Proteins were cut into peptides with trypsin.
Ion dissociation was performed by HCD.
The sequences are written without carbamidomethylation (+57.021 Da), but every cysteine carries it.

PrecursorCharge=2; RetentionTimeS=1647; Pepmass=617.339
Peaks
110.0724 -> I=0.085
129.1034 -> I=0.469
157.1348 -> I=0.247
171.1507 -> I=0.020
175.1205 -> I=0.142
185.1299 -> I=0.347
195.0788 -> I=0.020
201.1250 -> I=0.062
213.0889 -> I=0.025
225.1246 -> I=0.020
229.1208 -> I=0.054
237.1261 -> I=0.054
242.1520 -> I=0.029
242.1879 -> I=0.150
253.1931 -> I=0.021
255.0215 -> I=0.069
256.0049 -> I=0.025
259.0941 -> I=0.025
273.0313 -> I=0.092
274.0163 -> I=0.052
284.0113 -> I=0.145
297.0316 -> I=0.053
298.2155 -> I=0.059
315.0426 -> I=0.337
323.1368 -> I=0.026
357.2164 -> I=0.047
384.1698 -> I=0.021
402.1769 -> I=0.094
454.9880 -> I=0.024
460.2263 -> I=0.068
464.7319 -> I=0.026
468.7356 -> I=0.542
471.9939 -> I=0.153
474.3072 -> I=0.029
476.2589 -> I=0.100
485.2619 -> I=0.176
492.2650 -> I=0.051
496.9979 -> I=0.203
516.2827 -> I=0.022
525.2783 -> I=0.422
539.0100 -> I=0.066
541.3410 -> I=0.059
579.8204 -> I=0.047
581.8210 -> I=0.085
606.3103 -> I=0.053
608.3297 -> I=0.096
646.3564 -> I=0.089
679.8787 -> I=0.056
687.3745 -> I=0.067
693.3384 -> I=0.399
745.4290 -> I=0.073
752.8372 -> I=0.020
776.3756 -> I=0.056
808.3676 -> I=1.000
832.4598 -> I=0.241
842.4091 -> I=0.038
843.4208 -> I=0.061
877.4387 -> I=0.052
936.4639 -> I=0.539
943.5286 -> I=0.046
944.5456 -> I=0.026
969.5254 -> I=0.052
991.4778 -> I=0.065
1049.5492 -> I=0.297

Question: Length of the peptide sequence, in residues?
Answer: Residue count: 11.

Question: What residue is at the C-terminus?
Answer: Arginine (R).

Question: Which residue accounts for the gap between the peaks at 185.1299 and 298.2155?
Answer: Delta = 113.0856; match: leucine or isoleucine (L/I) (residue mass 113.0841).

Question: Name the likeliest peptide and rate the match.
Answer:
1. ALLKDSNSMVR [99%]

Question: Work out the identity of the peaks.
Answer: {"175.1205": "y1", "492.2650": "y4", "606.3103": "y5", "693.3384": "y6", "808.3676": "y7", "936.4639": "y8", "468.7356": "y8^2", "1049.5492": "y9", "525.2783": "y9^2", "581.8210": "y10^2", "185.1299": "b2", "298.2155": "b3", "541.3410": "b5", "460.2263": "y8-17^2", "157.1348": "a2", "608.3297": "p-18^2", "242.1879": "LK internal", "357.2164": "LKD internal"}

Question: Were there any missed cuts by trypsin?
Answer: Missed cleavage count: 1; located after K4.